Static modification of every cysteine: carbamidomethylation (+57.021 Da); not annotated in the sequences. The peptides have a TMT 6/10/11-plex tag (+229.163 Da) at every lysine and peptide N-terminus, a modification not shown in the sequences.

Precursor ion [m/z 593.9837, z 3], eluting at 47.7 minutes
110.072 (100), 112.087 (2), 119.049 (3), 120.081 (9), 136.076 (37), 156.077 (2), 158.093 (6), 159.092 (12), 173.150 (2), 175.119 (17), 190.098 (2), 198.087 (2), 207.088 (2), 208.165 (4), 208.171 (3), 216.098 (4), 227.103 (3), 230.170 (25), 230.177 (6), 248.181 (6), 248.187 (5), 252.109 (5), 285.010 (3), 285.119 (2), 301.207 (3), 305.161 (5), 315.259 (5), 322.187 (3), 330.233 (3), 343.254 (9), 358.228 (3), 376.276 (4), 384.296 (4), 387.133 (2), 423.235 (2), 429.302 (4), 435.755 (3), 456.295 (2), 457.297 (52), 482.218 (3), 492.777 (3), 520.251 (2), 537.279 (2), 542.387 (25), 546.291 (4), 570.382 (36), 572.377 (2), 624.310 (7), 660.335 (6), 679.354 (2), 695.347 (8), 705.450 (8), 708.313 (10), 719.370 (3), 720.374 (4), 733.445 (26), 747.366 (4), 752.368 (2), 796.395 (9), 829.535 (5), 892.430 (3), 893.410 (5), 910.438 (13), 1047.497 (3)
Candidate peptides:
1) INIYHNTASNTFR (0.99)
PTMs: only the fixed ones; Formula: C76[13C]4H123N22[15N]O23; Monoisotopic mass: 1778.9267 Da; Intensity explained: 79%; Cleavages seen: 12 of 12; Protein's organism: Homo sapiens; Measured neutral mass: 1778.929 Da; Order not shown by the fragments: none
Fragment matches: 110.07 (imm(H)), 112.09 (imm(R-NH3)), 120.08 (imm(F)), 136.08 (imm(Y)), 158.09 (y1-NH3), 175.12 (y1), 198.09 (int. NT-H2O), 216.10 (int. NT), 230.17 (cleaved tag), 252.11 (int. HN), 305.16 (y2-NH3), 315.26 (a1), 322.19 (y2), 343.25 (b1), 423.24 (y3), 429.30 (a2), 435.76 (b5^2), 457.30 (b2), 492.78 (b6^2), 520.25 (y4-NH3), 537.28 (y4), 542.39 (a3), 570.38 (b3), 624.31 (y5), 679.35 (b10^2), 695.35 (y6), 705.45 (a4), 733.45 (b4), 796.40 (y7), 892.43 (y8-H2O), 893.41 (y8-NH3), 910.44 (y8), 1047.50 (y9)

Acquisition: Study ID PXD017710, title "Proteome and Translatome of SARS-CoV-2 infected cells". Organism(s): Homo sapiens. The sample: run type: fraction series; material: cells; fraction: 8. Protease used: trypsin. Peptides were fragmented with HCD and the spectra were recorded on Q Exactive HF.